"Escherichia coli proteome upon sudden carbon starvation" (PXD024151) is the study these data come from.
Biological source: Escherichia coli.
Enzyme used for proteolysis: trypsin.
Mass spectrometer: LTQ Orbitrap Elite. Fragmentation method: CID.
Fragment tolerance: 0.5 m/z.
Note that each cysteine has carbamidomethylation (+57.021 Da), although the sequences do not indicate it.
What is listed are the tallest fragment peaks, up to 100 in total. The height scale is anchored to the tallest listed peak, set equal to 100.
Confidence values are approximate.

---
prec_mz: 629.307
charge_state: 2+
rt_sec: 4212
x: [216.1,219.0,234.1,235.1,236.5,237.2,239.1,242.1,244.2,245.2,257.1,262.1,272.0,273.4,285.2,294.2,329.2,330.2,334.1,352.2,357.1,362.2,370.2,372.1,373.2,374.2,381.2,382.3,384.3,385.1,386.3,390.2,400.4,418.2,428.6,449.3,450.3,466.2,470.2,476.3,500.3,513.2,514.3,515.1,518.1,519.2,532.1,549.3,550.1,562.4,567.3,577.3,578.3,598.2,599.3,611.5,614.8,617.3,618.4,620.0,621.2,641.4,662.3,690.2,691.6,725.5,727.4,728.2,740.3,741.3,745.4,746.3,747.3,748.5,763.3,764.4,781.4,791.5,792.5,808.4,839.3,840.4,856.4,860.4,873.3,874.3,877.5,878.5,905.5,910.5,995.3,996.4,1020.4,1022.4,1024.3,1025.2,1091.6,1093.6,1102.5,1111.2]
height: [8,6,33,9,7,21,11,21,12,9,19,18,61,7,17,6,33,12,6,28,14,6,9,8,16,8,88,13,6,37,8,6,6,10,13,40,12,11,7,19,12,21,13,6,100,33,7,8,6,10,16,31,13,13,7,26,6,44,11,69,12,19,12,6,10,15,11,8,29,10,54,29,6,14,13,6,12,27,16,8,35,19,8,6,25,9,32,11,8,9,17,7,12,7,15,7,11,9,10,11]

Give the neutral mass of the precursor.
A neutral mass of 1256.599 Da follows from (m/z − 1.00728) × 2.

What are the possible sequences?
* [Gln->pyro-Glu]-QCIQQVHFSK 0.99

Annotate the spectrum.
518.1 is y4 | 381.2 is y3 | 620.0 is precursor-H2O(2+) | 272.0 is b2 | 745.4 is y6 | 617.3 is y5 | 385.1 is b3 | 234.1 is y2 | 519.2 is y4 13C | 877.5 is b7 | 746.3 is y6 13C | 740.3 is b6 | 873.3 is y7 | 513.2 is b4 | 373.2 is y6(2+) | 357.1 is a3 | 382.3 is y3 13C | 727.4 is y6-H2O | 878.5 is b7 13C | 618.4 is y5 13C | 741.3 is b6 13C | 874.3 is y7 13C | 1093.6 is b9-H2O | 216.1 is y2-H2O | 856.4 is y7-NH3 | 386.3 is b3 13C | 860.4 is b7-NH3

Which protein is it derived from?
Uncharacterized HTH-type transcriptional regulator YciT (yciT, P76034), residues 153 to 162.

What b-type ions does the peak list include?
b2, b3, b4, b6 and b7.

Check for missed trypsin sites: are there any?
The peptide contains none.